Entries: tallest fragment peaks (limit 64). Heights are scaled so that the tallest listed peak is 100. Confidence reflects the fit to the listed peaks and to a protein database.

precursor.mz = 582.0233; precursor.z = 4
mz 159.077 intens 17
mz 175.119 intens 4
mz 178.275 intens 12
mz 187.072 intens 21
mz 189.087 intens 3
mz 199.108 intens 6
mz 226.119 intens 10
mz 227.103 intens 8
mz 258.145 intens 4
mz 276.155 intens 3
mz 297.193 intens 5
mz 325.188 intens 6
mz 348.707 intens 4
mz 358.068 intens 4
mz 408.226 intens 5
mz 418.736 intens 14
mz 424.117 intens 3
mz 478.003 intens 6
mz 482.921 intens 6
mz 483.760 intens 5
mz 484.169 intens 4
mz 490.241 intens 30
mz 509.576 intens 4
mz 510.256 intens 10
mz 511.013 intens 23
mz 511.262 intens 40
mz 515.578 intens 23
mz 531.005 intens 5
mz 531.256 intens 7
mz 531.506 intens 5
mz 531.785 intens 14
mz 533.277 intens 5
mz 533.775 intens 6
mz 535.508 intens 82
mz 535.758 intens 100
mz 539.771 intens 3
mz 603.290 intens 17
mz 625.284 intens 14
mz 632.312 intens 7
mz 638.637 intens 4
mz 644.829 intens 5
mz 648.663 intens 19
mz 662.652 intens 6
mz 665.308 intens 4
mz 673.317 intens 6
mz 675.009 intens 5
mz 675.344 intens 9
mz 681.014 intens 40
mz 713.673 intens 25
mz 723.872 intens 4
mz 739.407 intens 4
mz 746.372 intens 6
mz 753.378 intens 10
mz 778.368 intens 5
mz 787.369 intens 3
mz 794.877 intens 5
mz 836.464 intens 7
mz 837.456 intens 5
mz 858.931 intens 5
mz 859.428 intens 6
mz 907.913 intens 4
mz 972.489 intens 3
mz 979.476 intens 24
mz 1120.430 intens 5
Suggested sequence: ADPGAVKDKAS[Phospho]PEPEKDFSEK
Certainty: 99%
Other candidates: none found
Elemental formula: C97H154N25O39P
Monoisotopic mass: 2324.0573 Da
Backbone bonds with an ion: 9 of 20
Residues the ladder does not order: A1-D2, P3-A5, K7-S11, P12-E13, P14-E15, F18-S19, E20-K21
Fragment annotation:
276.155  y2
510.256  y4
625.284  y5
753.378  y6
979.476  y8
490.241  y8^2
603.290  y10^2
907.913  y15^2
638.637  y16^3
713.673  y19^3
535.508  y19^4
187.072  b2
258.145  y2-H2O
794.877  y14-H3PO4^2
858.931  y15-H3PO4^2
972.489  y18-H3PO4^2
859.428  b17-H3PO4^2
159.077  a2
226.119  int(PGA)
325.188  int(PGAV)
535.758  y19^4 13C

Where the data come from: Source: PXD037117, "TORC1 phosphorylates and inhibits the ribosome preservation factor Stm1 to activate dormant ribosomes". The study's record names Saccharomyces cerevisiae and Homo sapiens. Recorded for this sample: extract: phosphopeptides (Fe(III)-IMAC enrichment). Instrument | Orbitrap Fusion Lumos.